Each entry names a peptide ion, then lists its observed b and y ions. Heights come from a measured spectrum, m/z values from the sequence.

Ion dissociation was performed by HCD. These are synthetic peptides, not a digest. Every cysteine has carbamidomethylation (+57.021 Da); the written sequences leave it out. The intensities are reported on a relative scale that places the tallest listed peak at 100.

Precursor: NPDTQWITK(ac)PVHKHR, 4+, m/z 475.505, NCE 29
* 175.1190 -> 9 [y1]
* 212.1030 -> 5 [b2]
* 289.1695 -> 5 [y4^2]
* 312.1779 -> 8 [y2]
* 327.1299 -> 4 [b3]
* 338.7037 -> 1 [y5^2]
* 348.8736 -> 6 [y8^3]
* 386.5682 -> 2 [y9^3]
* 387.2301 -> 31 [y6^2]
* 428.1776 -> 6 [b4]
* 440.2728 -> 6 [y3]
* 472.2829 -> 21 [y7^2]
* 522.8067 -> 100 [y8^2]
* 556.2361 -> 19 [b5]
* 577.3317 -> 11 [y4]
* 579.3488 -> 37 [y9^2]
* 595.6567 -> 1 [y14^3]
* 672.3884 -> 8 [y10^2]
* 676.4001 -> 4 [y5]
* 742.3155 -> 15 [b6]
* 773.4529 -> 63 [y6]
* 943.5585 -> 1 [y7]
* 1044.6061 -> 1 [y8]

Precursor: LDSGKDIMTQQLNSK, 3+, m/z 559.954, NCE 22
* 147.1128 -> 7 [y1]
* 229.1183 -> 34 [b2]
* 234.1448 -> 3 [y2]
* 316.1503 -> 3 [b3]
* 348.1878 -> 8 [y3]
* 359.1981 -> 4 [y6^2]
* 409.7220 -> 18 [y7^2]
* 430.7128 -> 4 [b8^2]
* 461.2718 -> 17 [y4]
* 475.2422 -> 3 [y8^2]
* 481.2366 -> 10 [b9^2]
* 501.2667 -> 1 [b5]
* 545.2659 -> 10 [b10^2]
* 589.3304 -> 28 [y5]
* 609.2952 -> 8 [b11^2]
* 616.2937 -> 3 [b6]
* 681.8559 -> 4 [y12^2]
* 717.3890 -> 30 [y6]
* 725.3719 -> 100 [y13^2]
* 729.3777 -> 20 [b7]
* 766.3747 -> 3 [b14^2]
* 782.8854 -> 46 [y14^2]
* 818.4366 -> 27 [y7]
* 860.4182 -> 20 [b8]

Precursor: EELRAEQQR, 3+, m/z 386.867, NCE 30
* 175.1190 -> 42 [y1]
* 303.1775 -> 33 [y2]
* 394.2121 -> 88 [y6^2]
* 431.2361 -> 51 [y3]
* 450.7541 -> 100 [y7^2]
* 515.2755 -> 25 [y8^2]
* 560.2787 -> 11 [y4]
* 599.3148 -> 2 [b5]
* 631.3158 -> 17 [y5]

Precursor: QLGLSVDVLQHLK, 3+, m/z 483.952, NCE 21
* 147.1128 -> 4 [y1]
* 242.1499 -> 7 [b2]
* 260.1969 -> 3 [y2]
* 319.7029 -> 4 [y5^2]
* 369.2371 -> 9 [y6^2]
* 397.2558 -> 4 [y3]
* 426.7505 -> 11 [y7^2]
* 476.2847 -> 16 [y8^2]
* 499.2875 -> 2 [b5]
* 519.8007 -> 100 [y9^2]
* 525.3143 -> 10 [y4]
* 576.3428 -> 7 [y10^2]
* 604.8535 -> 73 [y11^2]
* 638.3984 -> 11 [y5]
* 661.3956 -> 5 [y12^2]
* 713.3828 -> 3 [b7]
* 737.4669 -> 4 [y6]
* 852.4938 -> 7 [y7]

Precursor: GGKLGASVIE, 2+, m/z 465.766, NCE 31
* 148.0604 -> 92 [y1]
* 243.1452 -> 9 [b3]
* 261.1445 -> 60 [y2]
* 286.1635 -> 2 [b7^2]
* 356.2292 -> 16 [b4]
* 413.2507 -> 8 [b5]
* 437.2556 -> 3 [y9^2]
* 484.2878 -> 35 [b6]
* 571.3198 -> 41 [b7]
* 670.3882 -> 100 [b8]
* 783.4723 -> 15 [b9]

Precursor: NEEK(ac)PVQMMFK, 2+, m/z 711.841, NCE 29
* 147.1128 -> 8 [y1]
* 244.0928 -> 22 [b2]
* 294.1812 -> 6 [y2]
* 373.1354 -> 16 [b3]
* 425.2217 -> 6 [y3]
* 440.7246 -> 5 [y7^2]
* 525.7773 -> 5 [y8^2]
* 543.2409 -> 9 [b4]
* 556.2622 -> 7 [y4]
* 684.3207 -> 9 [y5]
* 783.3892 -> 5 [y6]
* 880.4420 -> 100 [y7]
* 1050.5475 -> 20 [y8]
* 1179.5901 -> 14 [y9]